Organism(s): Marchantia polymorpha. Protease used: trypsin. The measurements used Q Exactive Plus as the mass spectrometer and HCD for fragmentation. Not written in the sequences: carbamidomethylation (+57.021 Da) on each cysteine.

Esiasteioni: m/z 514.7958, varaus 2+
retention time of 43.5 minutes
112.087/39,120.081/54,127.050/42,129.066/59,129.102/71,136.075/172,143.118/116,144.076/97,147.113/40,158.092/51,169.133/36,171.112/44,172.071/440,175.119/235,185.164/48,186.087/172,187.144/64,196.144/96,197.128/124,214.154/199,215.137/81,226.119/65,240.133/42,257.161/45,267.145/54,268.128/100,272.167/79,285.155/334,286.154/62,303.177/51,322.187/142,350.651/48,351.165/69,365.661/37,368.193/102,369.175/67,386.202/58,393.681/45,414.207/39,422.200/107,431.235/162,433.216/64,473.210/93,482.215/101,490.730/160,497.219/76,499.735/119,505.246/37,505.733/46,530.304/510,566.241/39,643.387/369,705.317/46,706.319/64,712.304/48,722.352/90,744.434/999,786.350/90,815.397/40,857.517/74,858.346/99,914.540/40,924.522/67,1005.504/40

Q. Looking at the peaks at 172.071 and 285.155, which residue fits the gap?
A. The observed gap, 113.084, agrees with the residue mass of leucine or isoleucine (L/I), 113.084.

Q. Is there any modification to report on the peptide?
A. Nope.

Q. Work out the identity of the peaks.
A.
y1+ 175.119
y2+ 303.177
y3+ 431.235
y4+ 530.304
y5+ 643.387
y6+ 744.434
y7+ 857.517
y8+ 914.540
b2+ 172.071
b3+ 285.155
b4+ 386.202
y1-NH3+ 158.092
y3-NH3+ 414.207
b3-H2O+ 267.145
b3-NH3+ 268.128
b4-H2O+ 368.193
b4-NH3+ 369.175
a2+ 144.076
a3+ 257.161
int GL-CO 143.118
int GL 171.112
int LT-CO 187.144
int LT-H2O 197.128
int LT 215.137
immonium R-NH3 112.087

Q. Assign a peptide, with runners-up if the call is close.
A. NGLTIVQQR (confident, 99%)

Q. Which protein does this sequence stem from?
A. Proteasome assembly chaperone 2 (Mp_5g18590, A0AAF6BJS5), residues 82 to 90; the same sequence is also encoded elsewhere (other genes: 1).